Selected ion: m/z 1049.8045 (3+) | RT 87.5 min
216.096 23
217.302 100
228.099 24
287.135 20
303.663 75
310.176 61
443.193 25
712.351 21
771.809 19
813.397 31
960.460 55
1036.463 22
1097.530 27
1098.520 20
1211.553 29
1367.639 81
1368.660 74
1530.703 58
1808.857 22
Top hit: SSANTWNDSLTYNYYGVNHFTSSVEYK 90%
Mods: none
Elemental formula: C141H195N35O48
Monoisotopic mass: 3146.3894 Da
Precursor error: +0.7 ppm
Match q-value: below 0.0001
From protein: YfhO family protein (IGS65_007115, A0AAX1K1C3)
Location: 555-581
Measured neutral mass: 3146.392 Da
Assignments: [(216.10, "internal-NT"), (228.10, "b3-H2O"), (287.14, "internal-ANT"), (310.18, "y2"), (443.19, "b5-H2O"), (712.35, "y6"), (813.40, "y7"), (960.46, "y8"), (1036.46, "y17²⁺"), (1097.53, "y9"), (1211.55, "y10"), (1367.64, "y12"), (1530.70, "y13")]

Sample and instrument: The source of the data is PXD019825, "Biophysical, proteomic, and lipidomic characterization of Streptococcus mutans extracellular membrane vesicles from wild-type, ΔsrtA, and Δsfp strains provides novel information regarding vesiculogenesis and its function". Species of origin: Streptococcus mutans serotype C. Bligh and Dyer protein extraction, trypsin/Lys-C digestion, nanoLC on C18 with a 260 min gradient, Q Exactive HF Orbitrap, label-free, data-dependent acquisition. Recorded for this sample: material: cytoplasmic membrane; medium: Terleckyj defined medium; genotype: wild type. Proteins were cut into peptides with trypsin. The experiment used Q Exactive HF as its mass spectrometer.